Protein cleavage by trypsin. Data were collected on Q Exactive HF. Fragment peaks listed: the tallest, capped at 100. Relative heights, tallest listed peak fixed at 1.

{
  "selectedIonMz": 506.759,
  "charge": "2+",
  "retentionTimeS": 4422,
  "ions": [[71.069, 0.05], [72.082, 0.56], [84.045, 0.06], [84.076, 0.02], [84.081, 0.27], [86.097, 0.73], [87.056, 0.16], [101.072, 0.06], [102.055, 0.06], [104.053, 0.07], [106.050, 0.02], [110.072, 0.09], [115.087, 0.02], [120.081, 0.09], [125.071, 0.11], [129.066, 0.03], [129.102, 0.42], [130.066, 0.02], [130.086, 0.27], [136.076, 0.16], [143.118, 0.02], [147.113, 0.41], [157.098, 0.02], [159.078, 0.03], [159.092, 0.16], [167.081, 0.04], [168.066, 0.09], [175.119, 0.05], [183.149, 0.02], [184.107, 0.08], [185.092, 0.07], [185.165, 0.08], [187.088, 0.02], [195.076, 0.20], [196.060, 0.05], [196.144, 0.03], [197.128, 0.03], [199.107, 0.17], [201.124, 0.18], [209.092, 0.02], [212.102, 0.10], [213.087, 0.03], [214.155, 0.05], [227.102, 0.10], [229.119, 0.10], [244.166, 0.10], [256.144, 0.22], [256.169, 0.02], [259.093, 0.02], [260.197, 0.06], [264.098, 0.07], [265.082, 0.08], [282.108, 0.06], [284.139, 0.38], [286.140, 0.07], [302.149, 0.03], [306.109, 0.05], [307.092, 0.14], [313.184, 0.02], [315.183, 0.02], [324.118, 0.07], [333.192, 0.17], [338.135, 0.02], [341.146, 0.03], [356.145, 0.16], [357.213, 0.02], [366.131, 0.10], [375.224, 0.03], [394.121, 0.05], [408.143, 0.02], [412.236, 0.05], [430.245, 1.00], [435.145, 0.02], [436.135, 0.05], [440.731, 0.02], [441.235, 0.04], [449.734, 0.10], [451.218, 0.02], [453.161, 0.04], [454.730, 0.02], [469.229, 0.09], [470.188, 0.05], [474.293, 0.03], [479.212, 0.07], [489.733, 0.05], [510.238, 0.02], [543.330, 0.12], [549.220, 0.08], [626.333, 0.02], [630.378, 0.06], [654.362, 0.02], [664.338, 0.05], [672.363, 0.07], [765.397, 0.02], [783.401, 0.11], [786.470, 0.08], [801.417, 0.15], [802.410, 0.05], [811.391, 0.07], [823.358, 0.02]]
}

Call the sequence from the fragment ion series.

In neutral form, the 2+ precursor at m/z 506.759 has a mass of 1011.503 Da.

y ladder, read from the C-terminal end, beginning with water plus a proton (19.018):
y1 147.113: +128.095 = K
y2 333.192: +186.079 = W
y3 430.245: +97.053 = P
y4 543.330: +113.085 = L/I
y6 801.417: +258.087 = a gap consistent with E + E
Mass difference, last y ion to MH+: 211.09 = tentatively N + P, order unknown

b-ion series, N-terminus onward, starting at 1.007 (a proton):
b2 212.102: +211.095 = tentatively N + P, order unknown
b3 341.146: +129.044 = E
b4 470.188: +129.042 = E

Sequence with mass gaps: <211.095>EELPWK. I and L are not distinguished.

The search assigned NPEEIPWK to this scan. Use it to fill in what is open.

211.095 = NP (calculated 211.096)
The peptide's calculated mass is 1011.503 Da.

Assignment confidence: secure, 99%
Explained peaks:
- 430.25: y3
- 86.10: L/I immonium
- 129.10: y1-H2O
- 147.11: y1
- 284.14: internal PW
- 84.08: K-NH3 immonium
- 130.09: y1-NH3
- 256.14: internal PW-CO
- 195.08: b2-NH3
- 333.19: y2
- 199.11: internal PE-CO
- 159.09: W immonium
- 356.15: internal PEE
- 87.06: a1
- 801.42: y6
- 543.33: y4
- 783.40: y6-H2O
- 227.10: internal PE
- 449.73: y7^2
- 212.10: b2
- 469.23: internal PEEI
- 184.11: a2
- 324.12: b3-NH3
- 102.06: E immonium
- 84.05: E-H2O immonium
- 412.24: y3-H2O
- 470.19: b4
- 453.16: b4-NH3
- 341.15: b3
- 654.36: y5-H2O
- 209.09: internal PE-H2O
- 259.09: internal EE
- 440.73: y7-H2O^2
- 338.14: internal PEE-H2O
- 315.18: y2-H2O